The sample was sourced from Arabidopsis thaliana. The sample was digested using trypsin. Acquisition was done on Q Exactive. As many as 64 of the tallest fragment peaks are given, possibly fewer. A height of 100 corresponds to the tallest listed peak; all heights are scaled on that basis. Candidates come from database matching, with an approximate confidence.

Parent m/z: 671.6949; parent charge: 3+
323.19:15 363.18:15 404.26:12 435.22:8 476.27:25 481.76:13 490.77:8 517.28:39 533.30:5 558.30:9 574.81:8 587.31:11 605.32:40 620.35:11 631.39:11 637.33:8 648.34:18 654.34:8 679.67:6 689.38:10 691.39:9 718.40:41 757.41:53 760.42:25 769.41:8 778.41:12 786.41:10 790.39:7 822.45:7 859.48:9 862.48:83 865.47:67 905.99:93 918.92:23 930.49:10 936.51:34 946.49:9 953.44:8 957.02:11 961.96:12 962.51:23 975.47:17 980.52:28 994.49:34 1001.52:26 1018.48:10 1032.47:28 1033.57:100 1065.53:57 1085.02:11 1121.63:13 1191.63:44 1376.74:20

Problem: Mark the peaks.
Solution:
363.18 → y3
476.27 → y4
605.32 → y5
718.40 → y6
865.47 → y7
936.51 → y8
1033.57 → y9
517.28 → y9 2+
1191.63 → y11
1376.74 → y12
757.41 → y13 2+
862.48 → y15 2+
905.99 → y16 2+
637.33 → b6
822.45 → b7
980.52 → b9
490.77 → b9 2+
574.81 → b11 2+
648.34 → b12 2+
769.41 → b14 2+
587.31 → y5-H2O
962.51 → b9-H2O
481.76 → b9-H2O 2+
620.35 → internal-PIHK(+57.02)S
691.39 → internal-PIHK(+57.02)SA

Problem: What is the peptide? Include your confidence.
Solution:
* TTSPIHK(+57.02)SAPAFIELDTK, fairly high, 85%

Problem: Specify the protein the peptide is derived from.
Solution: ATP synthase subunit beta, chloroplastic (atpB, P19366), residues 128 to 145.

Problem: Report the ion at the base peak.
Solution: For m/z 1033.57, the assignment is y9: the last 9 residues (PAFIELDTK), charge 1+.

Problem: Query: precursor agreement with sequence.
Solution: Calculation gives m/z 671.6932, hence an error of +2.5 ppm.